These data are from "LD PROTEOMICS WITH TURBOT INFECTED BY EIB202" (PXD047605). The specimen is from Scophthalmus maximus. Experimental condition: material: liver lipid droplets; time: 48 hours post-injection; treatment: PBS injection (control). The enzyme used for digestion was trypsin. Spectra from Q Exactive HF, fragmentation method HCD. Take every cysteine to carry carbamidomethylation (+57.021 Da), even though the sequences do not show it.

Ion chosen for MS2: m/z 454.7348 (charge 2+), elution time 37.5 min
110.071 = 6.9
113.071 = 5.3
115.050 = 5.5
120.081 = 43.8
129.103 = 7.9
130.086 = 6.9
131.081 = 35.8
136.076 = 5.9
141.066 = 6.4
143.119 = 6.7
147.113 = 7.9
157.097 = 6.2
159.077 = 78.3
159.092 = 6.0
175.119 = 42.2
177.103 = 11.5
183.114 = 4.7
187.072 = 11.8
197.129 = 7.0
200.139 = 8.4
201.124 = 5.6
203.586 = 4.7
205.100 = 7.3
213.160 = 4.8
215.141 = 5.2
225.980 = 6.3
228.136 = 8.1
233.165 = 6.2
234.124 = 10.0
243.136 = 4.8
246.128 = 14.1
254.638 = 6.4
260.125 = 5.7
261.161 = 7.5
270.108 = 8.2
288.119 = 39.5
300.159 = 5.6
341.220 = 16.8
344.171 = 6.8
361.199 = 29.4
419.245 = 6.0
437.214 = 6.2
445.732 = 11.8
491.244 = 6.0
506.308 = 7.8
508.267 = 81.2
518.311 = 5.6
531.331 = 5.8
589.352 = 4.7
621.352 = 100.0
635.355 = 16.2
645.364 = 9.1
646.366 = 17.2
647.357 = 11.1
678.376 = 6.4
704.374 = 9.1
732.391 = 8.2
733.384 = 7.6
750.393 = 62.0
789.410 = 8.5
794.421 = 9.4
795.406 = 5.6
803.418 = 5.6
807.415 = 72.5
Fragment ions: y1 +R at 175.119 | y2 +W at 361.199 | y3 +F at 508.267 | y4 +L at 621.352 | y5 +E at 750.393 | y6 +G at 807.415 | b2 +TG at 159.077 | b3 +E at 288.119 | y2-NH3 at 344.171 | y3-NH3 at 491.244 | y6-H2O at 789.410 | b2-H2O at 141.066 | b3-H2O at 270.108 | a2 at 131.081 | a3 at 260.125 | prec-H2O(2+) at 445.732 | internal GE at 187.072 | internal EL-CO at 215.141 | internal LF-CO at 233.165 | internal EL at 243.136 | internal LF at 261.161 | imm F at 120.081 | imm W at 159.092
Peptide matches:
1) TGELFWR	firm, 99%
Elemental formula: C43H61N11O11 | Theoretical neutral mass: 907.4552 Da | Precursor mass error: -0.2 ppm | Observed mass: 907.455 Da | Residues whose order the peaks leave open: none